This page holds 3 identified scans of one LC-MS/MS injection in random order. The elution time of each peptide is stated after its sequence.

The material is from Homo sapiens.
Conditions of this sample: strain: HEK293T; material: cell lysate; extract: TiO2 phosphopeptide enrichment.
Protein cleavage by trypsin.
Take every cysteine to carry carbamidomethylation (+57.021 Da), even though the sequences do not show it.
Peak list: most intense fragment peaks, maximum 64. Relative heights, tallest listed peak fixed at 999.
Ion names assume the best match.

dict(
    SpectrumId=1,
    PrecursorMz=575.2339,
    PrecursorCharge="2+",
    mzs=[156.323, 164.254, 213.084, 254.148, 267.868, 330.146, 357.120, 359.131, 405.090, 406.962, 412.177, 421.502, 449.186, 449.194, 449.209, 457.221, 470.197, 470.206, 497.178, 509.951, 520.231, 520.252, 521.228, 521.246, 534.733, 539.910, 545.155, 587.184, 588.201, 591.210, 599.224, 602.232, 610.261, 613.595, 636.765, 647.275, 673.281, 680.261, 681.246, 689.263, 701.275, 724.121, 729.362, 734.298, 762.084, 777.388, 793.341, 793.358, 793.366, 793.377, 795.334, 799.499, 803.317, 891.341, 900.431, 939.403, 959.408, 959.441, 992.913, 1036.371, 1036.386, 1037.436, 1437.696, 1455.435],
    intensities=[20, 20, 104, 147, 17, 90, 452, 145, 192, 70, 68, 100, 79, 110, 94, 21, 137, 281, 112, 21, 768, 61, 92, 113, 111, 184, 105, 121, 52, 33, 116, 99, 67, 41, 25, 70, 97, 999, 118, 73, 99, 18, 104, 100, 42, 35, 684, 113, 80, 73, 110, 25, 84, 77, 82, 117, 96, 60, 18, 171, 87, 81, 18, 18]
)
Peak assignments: 449.194 -> y4 | 520.231 -> y5 +A | 680.261 -> y6 +C | 793.341 -> y7 +I | 1036.371 -> y8 +Y[+79.9663] | 357.120 -> b2 +LY[+79.9663] | 470.206 -> b3 +I | 701.275 -> b5 +CA | 673.281 -> a5
Top hit: LY[+79.9663]ICAGCGR
Confidence: 99%
Retention time: 24.8 min

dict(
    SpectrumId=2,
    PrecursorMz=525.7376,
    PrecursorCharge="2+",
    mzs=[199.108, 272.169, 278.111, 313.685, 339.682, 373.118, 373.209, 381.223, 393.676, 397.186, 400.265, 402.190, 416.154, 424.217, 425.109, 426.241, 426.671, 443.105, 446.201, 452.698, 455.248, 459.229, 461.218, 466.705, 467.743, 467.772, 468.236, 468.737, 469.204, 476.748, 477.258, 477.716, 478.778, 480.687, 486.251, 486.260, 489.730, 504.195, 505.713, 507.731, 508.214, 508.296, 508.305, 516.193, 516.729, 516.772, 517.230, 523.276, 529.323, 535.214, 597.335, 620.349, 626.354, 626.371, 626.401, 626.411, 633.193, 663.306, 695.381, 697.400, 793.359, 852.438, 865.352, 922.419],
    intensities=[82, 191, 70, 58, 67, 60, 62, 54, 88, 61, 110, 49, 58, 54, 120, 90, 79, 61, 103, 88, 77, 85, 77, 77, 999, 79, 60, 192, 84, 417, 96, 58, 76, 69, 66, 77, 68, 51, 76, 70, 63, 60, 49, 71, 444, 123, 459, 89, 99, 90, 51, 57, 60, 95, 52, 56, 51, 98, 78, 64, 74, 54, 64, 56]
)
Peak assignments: 272.169 -> y2 +PR | 400.265 -> y3 +K | 626.354 -> y5 +PE | 313.685 -> y5++ | 793.359 -> y6 +S[+79.9663] | 397.186 -> y6++ | 461.218 -> y7++ +Q | 425.109 -> b3 +EQS[+79.9663] | 695.381 -> y6-H3PO4 | 452.698 -> y7-NH3++ | 633.193 -> b5-H2O | 476.748 -> precursor-H3PO4++ | 516.729 -> precursor-H2O++ | 517.230 -> precursor-NH3++
Top hit: EQS[+79.9663]PEKPR
Confidence: 98%
Retention time: 4.8 min

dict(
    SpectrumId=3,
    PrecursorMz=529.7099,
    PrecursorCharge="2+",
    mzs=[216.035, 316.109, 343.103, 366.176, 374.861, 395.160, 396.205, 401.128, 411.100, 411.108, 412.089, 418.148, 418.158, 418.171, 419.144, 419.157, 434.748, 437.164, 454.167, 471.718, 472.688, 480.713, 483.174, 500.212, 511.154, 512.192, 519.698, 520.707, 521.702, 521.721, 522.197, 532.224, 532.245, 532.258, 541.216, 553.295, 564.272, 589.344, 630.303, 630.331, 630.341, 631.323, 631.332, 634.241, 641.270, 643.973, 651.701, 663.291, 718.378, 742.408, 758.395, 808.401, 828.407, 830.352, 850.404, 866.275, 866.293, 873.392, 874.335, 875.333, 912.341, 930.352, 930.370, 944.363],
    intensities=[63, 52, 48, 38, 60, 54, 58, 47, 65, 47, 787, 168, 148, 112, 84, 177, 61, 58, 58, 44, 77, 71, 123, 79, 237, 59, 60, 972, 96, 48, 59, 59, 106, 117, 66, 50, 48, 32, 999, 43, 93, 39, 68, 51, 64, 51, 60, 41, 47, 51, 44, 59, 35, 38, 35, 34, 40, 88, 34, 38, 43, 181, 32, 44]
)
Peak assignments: 418.148 -> y2 +Y[+79.9663]R | 630.303 -> y4 +VI | 437.164 -> y5++ +Y[+79.9663] | 930.352 -> y6 +G | 641.270 -> b5 | 411.108 -> b3-H2O | 412.089 -> b3-NH3 | 511.154 -> b4-NH3 | 866.293 -> b6-H2O | 401.128 -> a3 | 520.707 -> precursor-H2O++ | 343.103 -> internal Y[+79.9663]V
Top hit: QGY[+79.9663]VIY[+79.9663]R
Confidence: 95%
Retention time: 21.1 min